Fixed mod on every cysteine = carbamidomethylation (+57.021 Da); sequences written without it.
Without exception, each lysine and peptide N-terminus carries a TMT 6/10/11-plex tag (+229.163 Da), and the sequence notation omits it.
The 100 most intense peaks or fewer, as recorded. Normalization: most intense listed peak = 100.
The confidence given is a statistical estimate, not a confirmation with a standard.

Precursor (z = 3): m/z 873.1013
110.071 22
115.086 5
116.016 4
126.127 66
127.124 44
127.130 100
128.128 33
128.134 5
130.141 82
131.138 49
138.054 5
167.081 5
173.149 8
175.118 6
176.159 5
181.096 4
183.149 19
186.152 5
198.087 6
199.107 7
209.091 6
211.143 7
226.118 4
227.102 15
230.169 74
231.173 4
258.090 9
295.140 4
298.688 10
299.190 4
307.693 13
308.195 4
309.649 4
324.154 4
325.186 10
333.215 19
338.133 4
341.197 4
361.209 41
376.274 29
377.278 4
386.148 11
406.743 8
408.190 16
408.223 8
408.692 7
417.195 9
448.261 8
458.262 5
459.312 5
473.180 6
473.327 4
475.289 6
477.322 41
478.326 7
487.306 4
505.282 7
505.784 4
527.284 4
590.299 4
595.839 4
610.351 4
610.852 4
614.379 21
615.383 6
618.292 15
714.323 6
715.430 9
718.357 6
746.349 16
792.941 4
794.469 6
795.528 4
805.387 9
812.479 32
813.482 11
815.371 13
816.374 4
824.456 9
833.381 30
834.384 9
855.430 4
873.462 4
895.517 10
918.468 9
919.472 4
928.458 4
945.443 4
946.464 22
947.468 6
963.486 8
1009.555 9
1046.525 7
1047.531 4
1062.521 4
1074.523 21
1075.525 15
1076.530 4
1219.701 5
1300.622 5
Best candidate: MPCQSLQPEPINT(+79.97)PTHTK
Estimated probability: 0.99
Mods: phosphorylation on T13
Calculated mass: 2616.2847 Da
Backbone bonds with an ion: 13 of 17
Source protein: Proliferation marker protein Ki-67 (MKI67, P46013)
Position in protein: 1005-1022
Protein's organism: Homo sapiens
Neutral mass: 2616.282 Da
Residues whose order the peaks leave open: P8-E9, P10-T13
What each peak is: 110.071 Imm-H | 126.127 reporter | 127.124 reporter | 127.130 reporter | 128.128 reporter | 128.134 reporter | 130.141 reporter | 131.138 reporter | 181.096 int PT-H2O | 183.149 int PI-CO | 199.107 int PT | 209.091 int PE-H2O | 211.143 int PI | 226.118 int QP | 227.102 int PE | 230.169 tag ion | 231.173 tag ion M+1 | 258.090 int PC | 298.688 y3-H2O++ | 299.190 y3-H2O++ M+1 | 307.693 y3++ | 308.195 y3++ M+1 | 324.154 int PEP | 325.186 int PIN | 333.215 a1+ | 361.209 b1+ | 376.274 y1+ | 377.278 y1+ M+1 | 386.148 int PCQ | 406.743 y5++ | 448.261 y6-H3PO4++ | 458.262 b2+ | 459.312 y2-H2O+ | 473.180 int PCQS | 477.322 y2+ | 478.326 y2+ M+1 | 505.282 y7-H3PO4++ | 505.784 y7-H3PO4++ M+1 | 590.299 a3+ | 610.351 y9-H3PO4++ | 610.852 y9-H3PO4++ M+1 | 614.379 y3+ | 615.383 y3+ M+1 | 618.292 b3+ | 714.323 int PCQSLQ | 715.430 y4+ | 718.357 a4+ | 746.349 b4+ | 794.469 y5-H2O+ | 805.387 a5+ | 812.479 y5+ | 813.482 y5+ M+1 | 815.371 b5-H2O+ | 816.374 b5-H2O+ M+1 | 833.381 b5+ | 834.384 b5+ M+1 | 895.517 y6-H3PO4+ | 918.468 a6+ | 919.472 a6+ M+1 | 928.458 b6-H2O+ | 946.464 b6+ | 947.468 b6+ M+1 | 1009.555 y7-H3PO4+ | 1046.525 a7+ | 1047.531 a7+ M+1 | 1074.523 b7+ | 1075.525 b7+ M+1 | 1076.530 b7+ M+2 | 1219.701 y9-H3PO4+ | 1300.622 b9+

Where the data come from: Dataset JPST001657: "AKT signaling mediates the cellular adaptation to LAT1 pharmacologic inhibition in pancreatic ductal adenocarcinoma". Organism: Homo sapiens. The peptides come from proteins digested with trypsin. These spectra were measured on Q Exactive.